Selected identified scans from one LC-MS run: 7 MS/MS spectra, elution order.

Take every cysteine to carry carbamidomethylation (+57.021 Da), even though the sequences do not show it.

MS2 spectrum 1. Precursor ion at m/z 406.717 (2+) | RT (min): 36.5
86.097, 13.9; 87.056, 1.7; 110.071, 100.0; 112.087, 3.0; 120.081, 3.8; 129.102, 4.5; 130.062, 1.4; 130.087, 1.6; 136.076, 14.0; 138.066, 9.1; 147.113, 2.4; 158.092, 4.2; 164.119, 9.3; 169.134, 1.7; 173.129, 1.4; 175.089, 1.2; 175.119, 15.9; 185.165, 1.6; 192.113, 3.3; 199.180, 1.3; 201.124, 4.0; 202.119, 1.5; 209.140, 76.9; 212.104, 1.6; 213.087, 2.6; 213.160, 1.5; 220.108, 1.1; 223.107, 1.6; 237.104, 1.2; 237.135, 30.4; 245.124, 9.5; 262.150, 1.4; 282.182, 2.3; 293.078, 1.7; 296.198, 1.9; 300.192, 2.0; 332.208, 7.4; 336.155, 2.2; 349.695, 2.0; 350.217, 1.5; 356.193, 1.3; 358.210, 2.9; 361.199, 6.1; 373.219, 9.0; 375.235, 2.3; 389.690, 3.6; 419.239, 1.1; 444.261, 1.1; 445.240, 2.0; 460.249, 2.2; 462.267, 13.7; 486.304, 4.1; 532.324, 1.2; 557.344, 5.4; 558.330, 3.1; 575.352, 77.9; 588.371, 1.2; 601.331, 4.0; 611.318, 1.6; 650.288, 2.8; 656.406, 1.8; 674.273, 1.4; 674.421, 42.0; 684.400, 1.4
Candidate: NPDIPTR (90%)
Bonds covered: 5 of 6
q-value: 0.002
Interpreted peaks:
86.097, 13.9 (L/I immonium); 87.056, 1.7 (a(1)); 110.071, 100.0 (?); 112.087, 3.0 (R-NH3 immonium); 120.081, 3.8 (?); 129.102, 4.5 (?); 130.062, 1.4 (?); 130.087, 1.6 (?); 136.076, 14.0 (?); 138.066, 9.1 (?); 147.113, 2.4 (?); 158.092, 4.2 (y(1)-NH3); 164.119, 9.3 (?); 169.134, 1.7 (?); 173.129, 1.4 (?); 175.089, 1.2 (?); 175.119, 15.9 (y(1)); 185.165, 1.6 (?); 192.113, 3.3 (?); 199.180, 1.3 (?); 201.124, 4.0 (?); 202.119, 1.5 (?); 209.140, 76.9 (?); 212.104, 1.6 (b(2)); 213.087, 2.6 (?); 213.160, 1.5 (?); 220.108, 1.1 (?); 223.107, 1.6 (?); 237.104, 1.2 (?); 237.135, 30.4 (?); 245.124, 9.5 (?); 262.150, 1.4 (?); 282.182, 2.3 (?); 293.078, 1.7 (?); 296.198, 1.9 (?); 300.192, 2.0 (?); 332.208, 7.4 (?); 336.155, 2.2 (?); 349.695, 2.0 (y(6)²⁺); 350.217, 1.5 (?); 356.193, 1.3 (y(3)-NH3); 358.210, 2.9 (?); 361.199, 6.1 (?); 373.219, 9.0 (y(3)); 375.235, 2.3 (?); 389.690, 3.6 (?); 419.239, 1.1 (?); 444.261, 1.1 (?); 445.240, 2.0 (?); 460.249, 2.2 (?); 462.267, 13.7 (?); 486.304, 4.1 (y(4)); 532.324, 1.2 (?); 557.344, 5.4 (?); 558.330, 3.1 (?); 575.352, 77.9 (?); 588.371, 1.2 (?); 601.331, 4.0 (y(5)); 611.318, 1.6 (?); 650.288, 2.8 (?); 656.406, 1.8 (?); 674.273, 1.4 (?); 674.421, 42.0 (?); 684.400, 1.4 (?)
Probable co-eluting peptide: HVLSISR, 2+, precursor 406.24. Ions: 237.135 -> b(2); 262.150 -> y(2); 350.217 -> b(3); 375.235 -> y(3); 462.267 -> y(4); 575.352 -> y(5); 674.421 -> y(6)

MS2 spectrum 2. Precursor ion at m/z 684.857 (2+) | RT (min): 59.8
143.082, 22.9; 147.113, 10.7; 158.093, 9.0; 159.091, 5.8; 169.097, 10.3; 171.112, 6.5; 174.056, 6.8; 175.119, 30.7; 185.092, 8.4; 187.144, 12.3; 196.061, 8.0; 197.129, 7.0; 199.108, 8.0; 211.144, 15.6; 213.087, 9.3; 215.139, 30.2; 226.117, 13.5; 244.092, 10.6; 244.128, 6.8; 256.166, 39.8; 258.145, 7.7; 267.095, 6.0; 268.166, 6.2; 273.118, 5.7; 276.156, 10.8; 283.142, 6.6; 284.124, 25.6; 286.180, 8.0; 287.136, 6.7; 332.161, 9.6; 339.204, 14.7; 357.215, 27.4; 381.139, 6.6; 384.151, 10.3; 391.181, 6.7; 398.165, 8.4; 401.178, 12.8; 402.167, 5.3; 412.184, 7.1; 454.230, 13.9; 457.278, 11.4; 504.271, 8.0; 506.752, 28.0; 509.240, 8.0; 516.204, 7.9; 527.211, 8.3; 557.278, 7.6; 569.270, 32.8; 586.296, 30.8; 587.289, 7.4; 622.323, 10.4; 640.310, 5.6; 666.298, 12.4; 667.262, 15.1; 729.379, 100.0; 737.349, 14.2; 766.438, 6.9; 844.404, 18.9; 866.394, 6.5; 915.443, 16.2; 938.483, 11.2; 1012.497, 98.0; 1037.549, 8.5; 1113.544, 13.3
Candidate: AALTPADPQLDEK (99%)
Bonds covered: 10 of 12
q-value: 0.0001
Interpreted peaks:
143.082, 22.9 (b(2)); 147.113, 10.7 (y(1)); 158.093, 9.0 (?); 159.091, 5.8 (?); 169.097, 10.3 (internal-PA); 171.112, 6.5 (internal-TP-CO); 174.056, 6.8 (?); 175.119, 30.7 (?); 185.092, 8.4 (internal-DP-CO); 187.144, 12.3 (internal-LT-CO); 196.061, 8.0 (?); 197.129, 7.0 (internal-LT-H2O); 199.108, 8.0 (internal-TP); 211.144, 15.6 (?); 213.087, 9.3 (internal-DP); 215.139, 30.2 (internal-LT); 226.117, 13.5 (internal-PQ); 244.092, 10.6 (?); 244.128, 6.8 (?); 256.166, 39.8 (b(3)); 258.145, 7.7 (y(2)-H2O); 267.095, 6.0 (?); 268.166, 6.2 (?); 273.118, 5.7 (?); 276.156, 10.8 (y(2)); 283.142, 6.6 (?); 284.124, 25.6 (internal-PAD); 286.180, 8.0 (?); 287.136, 6.7 (?); 332.161, 9.6 (?); 339.204, 14.7 (b(4)-H2O); 357.215, 27.4 (b(4)); 381.139, 6.6 (?); 384.151, 10.3 (?); 391.181, 6.7 (y(3)); 398.165, 8.4 (?); 401.178, 12.8 (?); 402.167, 5.3 (?); 412.184, 7.1 (internal-ADPQ); 454.230, 13.9 (internal-DPQL); 457.278, 11.4 (?); 504.271, 8.0 (y(4)); 506.752, 28.0 (y(9)²⁺); 509.240, 8.0 (internal-PADPQ); 516.204, 7.9 (?); 527.211, 8.3 (?); 557.278, 7.6 (y(10)²⁺); 569.270, 32.8 (?); 586.296, 30.8 (?); 587.289, 7.4 (?); 622.323, 10.4 (b(7)-H2O); 640.310, 5.6 (?); 666.298, 12.4 (?); 667.262, 15.1 (?); 729.379, 100.0 (y(6)); 737.349, 14.2 (?); 766.438, 6.9 (?); 844.404, 18.9 (y(7)); 866.394, 6.5 (?); 915.443, 16.2 (y(8)); 938.483, 11.2 (?); 1012.497, 98.0 (y(9)); 1037.549, 8.5 (?); 1113.544, 13.3 (y(10))

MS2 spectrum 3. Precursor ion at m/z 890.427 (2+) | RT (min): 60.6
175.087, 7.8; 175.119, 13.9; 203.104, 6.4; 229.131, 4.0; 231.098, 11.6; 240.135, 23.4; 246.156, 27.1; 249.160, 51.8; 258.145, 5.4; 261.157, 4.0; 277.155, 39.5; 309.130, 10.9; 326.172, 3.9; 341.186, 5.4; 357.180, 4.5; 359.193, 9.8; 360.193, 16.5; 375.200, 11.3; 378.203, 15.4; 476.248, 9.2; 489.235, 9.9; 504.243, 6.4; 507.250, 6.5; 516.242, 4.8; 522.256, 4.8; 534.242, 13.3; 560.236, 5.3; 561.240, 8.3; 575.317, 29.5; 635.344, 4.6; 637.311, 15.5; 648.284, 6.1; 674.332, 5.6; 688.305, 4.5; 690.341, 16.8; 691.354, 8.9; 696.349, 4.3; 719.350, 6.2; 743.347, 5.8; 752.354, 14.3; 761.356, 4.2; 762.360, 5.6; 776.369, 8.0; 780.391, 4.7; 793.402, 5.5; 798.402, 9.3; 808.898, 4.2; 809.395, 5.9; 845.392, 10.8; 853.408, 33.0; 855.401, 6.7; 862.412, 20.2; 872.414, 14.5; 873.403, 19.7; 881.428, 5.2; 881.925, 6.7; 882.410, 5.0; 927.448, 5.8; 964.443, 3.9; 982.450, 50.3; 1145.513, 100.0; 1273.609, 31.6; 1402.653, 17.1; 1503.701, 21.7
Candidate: YLTEKYEYDVTEAR (99%)
Bonds covered: 13 of 13
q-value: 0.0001
Interpreted peaks:
175.087, 7.8 (?); 175.119, 13.9 (y(1)); 203.104, 6.4 (internal-TE-CO); 229.131, 4.0 (y(2)-NH3); 231.098, 11.6 (internal-TE); 240.135, 23.4 (internal-EK-H2O); 246.156, 27.1 (y(2)); 249.160, 51.8 (a(2)); 258.145, 5.4 (internal-EK); 261.157, 4.0 (?); 277.155, 39.5 (b(2)); 309.130, 10.9 (?); 326.172, 3.9 (?); 341.186, 5.4 (?); 357.180, 4.5 (?); 359.193, 9.8 (internal-TEK); 360.193, 16.5 (b(3)-H2O); 375.200, 11.3 (y(3)); 378.203, 15.4 (b(3)); 476.248, 9.2 (y(4)); 489.235, 9.9 (b(4)-H2O); 504.243, 6.4 (?); 507.250, 6.5 (b(4)); 516.242, 4.8 (?); 522.256, 4.8 (internal-TEKY); 534.242, 13.3 (?); 560.236, 5.3 (?); 561.240, 8.3 (?); 575.317, 29.5 (y(5)); 635.344, 4.6 (b(5)); 637.311, 15.5 (y(10)²⁺); 648.284, 6.1 (?); 674.332, 5.6 (?); 688.305, 4.5 (?); 690.341, 16.8 (y(6)); 691.354, 8.9 (?); 696.349, 4.3 (?); 719.350, 6.2 (?); 743.347, 5.8 (y(12)-H2O²⁺); 752.354, 14.3 (y(12)²⁺); 761.356, 4.2 (?); 762.360, 5.6 (?); 776.369, 8.0 (?); 780.391, 4.7 (b(6)-H2O); 793.402, 5.5 (?); 798.402, 9.3 (b(6)); 808.898, 4.2 (y(13)²⁺); 809.395, 5.9 (y(13)²⁺ isotope); 845.392, 10.8 (?); 853.408, 33.0 (y(7)); 855.401, 6.7 (?); 862.412, 20.2 (?); 872.414, 14.5 (?); 873.403, 19.7 (?); 881.428, 5.2 (p-H2O²⁺); 881.925, 6.7 (p-H2O²⁺ isotope); 882.410, 5.0 (?); 927.448, 5.8 (b(7)); 964.443, 3.9 (y(8)-H2O); 982.450, 50.3 (y(8)); 1145.513, 100.0 (y(9)); 1273.609, 31.6 (y(10)); 1402.653, 17.1 (y(11)); 1503.701, 21.7 (y(12))

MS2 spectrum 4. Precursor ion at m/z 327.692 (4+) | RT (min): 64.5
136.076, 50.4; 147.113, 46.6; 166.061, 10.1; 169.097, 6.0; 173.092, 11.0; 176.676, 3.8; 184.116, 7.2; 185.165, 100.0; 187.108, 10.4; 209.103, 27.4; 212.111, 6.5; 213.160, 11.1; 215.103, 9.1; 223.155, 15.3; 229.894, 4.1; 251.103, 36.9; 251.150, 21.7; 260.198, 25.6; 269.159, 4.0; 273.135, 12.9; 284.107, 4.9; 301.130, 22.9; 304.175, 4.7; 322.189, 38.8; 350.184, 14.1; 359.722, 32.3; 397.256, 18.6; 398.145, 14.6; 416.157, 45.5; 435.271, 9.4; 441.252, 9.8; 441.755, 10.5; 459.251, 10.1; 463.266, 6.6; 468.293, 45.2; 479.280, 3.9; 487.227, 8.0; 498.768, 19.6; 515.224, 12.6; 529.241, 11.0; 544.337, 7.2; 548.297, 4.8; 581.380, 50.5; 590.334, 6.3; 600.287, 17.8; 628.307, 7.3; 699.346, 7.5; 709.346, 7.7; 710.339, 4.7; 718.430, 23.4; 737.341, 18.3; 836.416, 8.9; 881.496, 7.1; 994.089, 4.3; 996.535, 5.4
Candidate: VLVDYHIAHLK (99%)
Bonds covered: 9 of 10
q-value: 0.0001
Interpreted peaks:
136.076, 50.4 (Y immonium); 147.113, 46.6 (y(1)); 166.061, 10.1 (?); 169.097, 6.0 (?); 173.092, 11.0 (?); 176.676, 3.8 (?); 184.116, 7.2 (?); 185.165, 100.0 (a(2)); 187.108, 10.4 (internal-VD-CO); 209.103, 27.4 (internal-AH); 212.111, 6.5 (?); 213.160, 11.1 (b(2)); 215.103, 9.1 (internal-VD); 223.155, 15.3 (internal-HI-CO); 229.894, 4.1 (?); 251.103, 36.9 (?); 251.150, 21.7 (internal-HI); 260.198, 25.6 (y(2)); 269.159, 4.0 (?); 273.135, 12.9 (internal-YH-CO); 284.107, 4.9 (?); 301.130, 22.9 (internal-YH); 304.175, 4.7 (?); 322.189, 38.8 (internal-HIA); 350.184, 14.1 (?); 359.722, 32.3 (y(6)²⁺); 397.256, 18.6 (y(3)); 398.145, 14.6 (?); 416.157, 45.5 (internal-DYH); 435.271, 9.4 (internal-IAHL); 441.252, 9.8 (y(7)²⁺); 441.755, 10.5 (y(7)²⁺ isotope); 459.251, 10.1 (?); 463.266, 6.6 (?); 468.293, 45.2 (y(4)); 479.280, 3.9 (?); 487.227, 8.0 (?); 498.768, 19.6 (y(8)²⁺); 515.224, 12.6 (internal-VDYH); 529.241, 11.0 (internal-DYHI); 544.337, 7.2 (?); 548.297, 4.8 (y(9)²⁺); 581.380, 50.5 (y(5)); 590.334, 6.3 (?); 600.287, 17.8 (?); 628.307, 7.3 (?); 699.346, 7.5 (?); 709.346, 7.7 (?); 710.339, 4.7 (?); 718.430, 23.4 (y(6)); 737.341, 18.3 (?); 836.416, 8.9 (?); 881.496, 7.1 (y(7)); 994.089, 4.3 (?); 996.535, 5.4 (y(8))

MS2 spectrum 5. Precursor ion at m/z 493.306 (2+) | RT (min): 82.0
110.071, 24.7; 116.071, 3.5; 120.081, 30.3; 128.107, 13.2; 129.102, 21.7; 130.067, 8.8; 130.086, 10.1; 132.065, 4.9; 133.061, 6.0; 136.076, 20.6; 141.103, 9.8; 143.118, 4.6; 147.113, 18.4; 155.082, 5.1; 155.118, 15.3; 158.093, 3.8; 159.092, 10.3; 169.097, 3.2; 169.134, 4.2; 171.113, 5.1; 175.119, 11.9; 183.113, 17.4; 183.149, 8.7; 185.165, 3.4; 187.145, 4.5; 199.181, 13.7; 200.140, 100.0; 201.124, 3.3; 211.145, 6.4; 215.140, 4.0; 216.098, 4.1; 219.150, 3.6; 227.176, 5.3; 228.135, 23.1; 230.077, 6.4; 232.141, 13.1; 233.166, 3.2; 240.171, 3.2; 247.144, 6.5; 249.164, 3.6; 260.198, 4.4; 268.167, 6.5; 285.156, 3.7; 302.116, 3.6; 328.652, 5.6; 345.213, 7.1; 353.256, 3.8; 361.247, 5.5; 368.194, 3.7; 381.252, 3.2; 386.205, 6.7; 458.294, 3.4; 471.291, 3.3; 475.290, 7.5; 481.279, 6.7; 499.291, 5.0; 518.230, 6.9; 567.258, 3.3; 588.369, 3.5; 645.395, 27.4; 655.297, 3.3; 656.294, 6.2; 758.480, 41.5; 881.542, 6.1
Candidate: NILGINTLK (99%)
Bonds covered: 7 of 8
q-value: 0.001
Interpreted peaks:
110.071, 24.7 (?); 116.071, 3.5 (?); 120.081, 30.3 (?); 128.107, 13.2 (?); 129.102, 21.7 (y(1)-H2O); 130.067, 8.8 (?); 130.086, 10.1 (y(1)-NH3); 132.065, 4.9 (?); 133.061, 6.0 (?); 136.076, 20.6 (?); 141.103, 9.8 (?); 143.118, 4.6 (?); 147.113, 18.4 (y(1)); 155.082, 5.1 (?); 155.118, 15.3 (?); 158.093, 3.8 (?); 159.092, 10.3 (?); 169.097, 3.2 (?); 169.134, 4.2 (?); 171.113, 5.1 (?); 175.119, 11.9 (?); 183.113, 17.4 (?); 183.149, 8.7 (?); 185.165, 3.4 (?); 187.145, 4.5 (?); 199.181, 13.7 (?); 200.140, 100.0 (a(2)); 201.124, 3.3 (?); 211.145, 6.4 (?); 215.140, 4.0 (?); 216.098, 4.1 (?); 219.150, 3.6 (?); 227.176, 5.3 (?); 228.135, 23.1 (b(2)); 230.077, 6.4 (?); 232.141, 13.1 (?); 233.166, 3.2 (?); 240.171, 3.2 (?); 247.144, 6.5 (?); 249.164, 3.6 (?); 260.198, 4.4 (y(2)); 268.167, 6.5 (?); 285.156, 3.7 (internal-GIN); 302.116, 3.6 (?); 328.652, 5.6 (?); 345.213, 7.1 (?); 353.256, 3.8 (?); 361.247, 5.5 (y(3)); 368.194, 3.7 (?); 381.252, 3.2 (?); 386.205, 6.7 (internal-GINT); 458.294, 3.4 (?); 471.291, 3.3 (?); 475.290, 7.5 (y(4)); 481.279, 6.7 (?); 499.291, 5.0 (?); 518.230, 6.9 (?); 567.258, 3.3 (?); 588.369, 3.5 (y(5)); 645.395, 27.4 (y(6)); 655.297, 3.3 (?); 656.294, 6.2 (?); 758.480, 41.5 (y(7)); 881.542, 6.1 (?)

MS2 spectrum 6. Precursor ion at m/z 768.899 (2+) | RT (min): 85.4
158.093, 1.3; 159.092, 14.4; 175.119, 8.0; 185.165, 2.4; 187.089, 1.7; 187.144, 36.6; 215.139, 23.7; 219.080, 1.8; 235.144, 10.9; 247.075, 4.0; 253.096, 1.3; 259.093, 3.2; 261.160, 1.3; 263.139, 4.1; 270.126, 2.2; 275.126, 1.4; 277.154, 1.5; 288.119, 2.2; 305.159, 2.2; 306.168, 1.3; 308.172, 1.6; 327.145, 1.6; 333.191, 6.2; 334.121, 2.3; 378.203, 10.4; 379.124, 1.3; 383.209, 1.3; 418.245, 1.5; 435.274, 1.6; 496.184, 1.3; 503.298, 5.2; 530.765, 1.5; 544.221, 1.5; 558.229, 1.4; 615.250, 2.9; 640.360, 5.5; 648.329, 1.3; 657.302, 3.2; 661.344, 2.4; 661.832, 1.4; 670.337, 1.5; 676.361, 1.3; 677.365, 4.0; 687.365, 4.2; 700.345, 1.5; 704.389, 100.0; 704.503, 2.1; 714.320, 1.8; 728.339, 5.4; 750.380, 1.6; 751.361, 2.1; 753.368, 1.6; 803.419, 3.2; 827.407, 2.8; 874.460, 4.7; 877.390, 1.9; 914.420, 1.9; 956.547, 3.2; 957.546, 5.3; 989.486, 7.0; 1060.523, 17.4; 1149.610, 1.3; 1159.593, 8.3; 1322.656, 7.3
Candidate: TLYVADAYHGIWK (99%)
Bonds covered: 9 of 12
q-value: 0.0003
Interpreted peaks:
158.093, 1.3 (?); 159.092, 14.4 (W immonium); 175.119, 8.0 (?); 185.165, 2.4 (?); 187.089, 1.7 (?); 187.144, 36.6 (a(2)); 215.139, 23.7 (b(2)); 219.080, 1.8 (?); 235.144, 10.9 (internal-YV-CO); 247.075, 4.0 (?); 253.096, 1.3 (?); 259.093, 3.2 (?); 261.160, 1.3 (?); 263.139, 4.1 (internal-YV); 270.126, 2.2 (?); 275.126, 1.4 (?); 277.154, 1.5 (internal-LY); 288.119, 2.2 (?); 305.159, 2.2 (?); 306.168, 1.3 (?); 308.172, 1.6 (internal-HGI); 327.145, 1.6 (?); 333.191, 6.2 (y(2)); 334.121, 2.3 (?); 378.203, 10.4 (b(3)); 379.124, 1.3 (?); 383.209, 1.3 (?); 418.245, 1.5 (?); 435.274, 1.6 (?); 496.184, 1.3 (?); 503.298, 5.2 (y(4)); 530.765, 1.5 (y(9)²⁺); 544.221, 1.5 (?); 558.229, 1.4 (?); 615.250, 2.9 (?); 640.360, 5.5 (y(5)); 648.329, 1.3 (?); 657.302, 3.2 (?); 661.344, 2.4 (?); 661.832, 1.4 (y(11)²⁺); 670.337, 1.5 (?); 676.361, 1.3 (?); 677.365, 4.0 (?); 687.365, 4.2 (?); 700.345, 1.5 (?); 704.389, 100.0 (?); 704.503, 2.1 (?); 714.320, 1.8 (?); 728.339, 5.4 (?); 750.380, 1.6 (?); 751.361, 2.1 (?); 753.368, 1.6 (?); 803.419, 3.2 (y(6)); 827.407, 2.8 (?); 874.460, 4.7 (y(7)); 877.390, 1.9 (?); 914.420, 1.9 (?); 956.547, 3.2 (?); 957.546, 5.3 (?); 989.486, 7.0 (y(8)); 1060.523, 17.4 (y(9)); 1149.610, 1.3 (?); 1159.593, 8.3 (y(10)); 1322.656, 7.3 (y(11))

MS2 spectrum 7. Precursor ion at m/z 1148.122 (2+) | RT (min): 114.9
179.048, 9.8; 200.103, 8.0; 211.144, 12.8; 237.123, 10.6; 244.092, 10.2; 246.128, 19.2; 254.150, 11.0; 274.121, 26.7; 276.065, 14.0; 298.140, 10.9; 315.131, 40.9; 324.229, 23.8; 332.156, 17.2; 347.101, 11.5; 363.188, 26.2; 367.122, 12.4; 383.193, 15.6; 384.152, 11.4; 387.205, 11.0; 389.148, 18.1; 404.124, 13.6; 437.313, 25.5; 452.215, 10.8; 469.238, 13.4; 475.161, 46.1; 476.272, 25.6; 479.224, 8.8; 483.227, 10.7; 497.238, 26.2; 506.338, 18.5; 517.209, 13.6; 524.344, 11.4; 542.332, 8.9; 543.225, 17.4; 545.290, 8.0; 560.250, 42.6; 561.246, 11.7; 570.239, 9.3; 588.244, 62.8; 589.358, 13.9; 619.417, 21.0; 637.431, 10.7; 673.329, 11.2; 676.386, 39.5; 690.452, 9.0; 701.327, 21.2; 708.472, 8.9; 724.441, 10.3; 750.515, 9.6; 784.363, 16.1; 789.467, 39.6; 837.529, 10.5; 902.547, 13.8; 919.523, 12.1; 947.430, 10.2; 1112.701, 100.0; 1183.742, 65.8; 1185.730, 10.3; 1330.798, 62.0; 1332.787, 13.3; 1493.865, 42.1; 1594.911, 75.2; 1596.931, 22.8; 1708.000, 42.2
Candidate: AGADCIITYFAPLILSIISEK (99%)
Bonds covered: 15 of 20
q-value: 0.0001
Interpreted peaks:
179.048, 9.8 (?); 200.103, 8.0 (b(3)); 211.144, 12.8 (internal-PL); 237.123, 10.6 (?); 244.092, 10.2 (internal-GAD); 246.128, 19.2 (internal-CI-CO); 254.150, 11.0 (?); 274.121, 26.7 (internal-CI); 276.065, 14.0 (internal-DC); 298.140, 10.9 (?); 315.131, 40.9 (b(4)); 324.229, 23.8 (internal-PLI); 332.156, 17.2 (?); 347.101, 11.5 (internal-ADC); 363.188, 26.2 (y(3)); 367.122, 12.4 (?); 383.193, 15.6 (?); 384.152, 11.4 (?); 387.205, 11.0 (internal-CII); 389.148, 18.1 (internal-DCI); 404.124, 13.6 (internal-GADC); 437.313, 25.5 (internal-PLIL); 452.215, 10.8 (?); 469.238, 13.4 (?); 475.161, 46.1 (b(5)); 476.272, 25.6 (y(4)); 479.224, 8.8 (?); 483.227, 10.7 (internal-TYFA); 497.238, 26.2 (?); 506.338, 18.5 (?); 517.209, 13.6 (?); 524.344, 11.4 (internal-PLILS); 542.332, 8.9 (?); 543.225, 17.4 (?); 545.290, 8.0 (?); 560.250, 42.6 (a(6)); 561.246, 11.7 (?); 570.239, 9.3 (b(6)-H2O); 588.244, 62.8 (b(6)); 589.358, 13.9 (y(5)); 619.417, 21.0 (?); 637.431, 10.7 (internal-PLILSI); 673.329, 11.2 (?); 676.386, 39.5 (y(6)); 690.452, 9.0 (?); 701.327, 21.2 (b(7)); 708.472, 8.9 (?); 724.441, 10.3 (?); 750.515, 9.6 (?); 784.363, 16.1 (b(8)-H2O); 789.467, 39.6 (y(7)); 837.529, 10.5 (?); 902.547, 13.8 (y(8)); 919.523, 12.1 (?); 947.430, 10.2 (b(9)-H2O); 1112.701, 100.0 (y(10)); 1183.742, 65.8 (y(11)); 1185.730, 10.3 (?); 1330.798, 62.0 (y(12)); 1332.787, 13.3 (?); 1493.865, 42.1 (y(13)); 1594.911, 75.2 (y(14)); 1596.931, 22.8 (?); 1708.000, 42.2 (y(15))

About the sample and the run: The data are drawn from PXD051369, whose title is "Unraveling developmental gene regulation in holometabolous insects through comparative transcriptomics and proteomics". Sample source (organism): Bombyx mori. Sample details: material: whole animal; time: egg, freshly laid (white); stage: egg. The digest was prepared with trypsin. Instrument used: Orbitrap Exploris 480. Fragmentation used: HCD.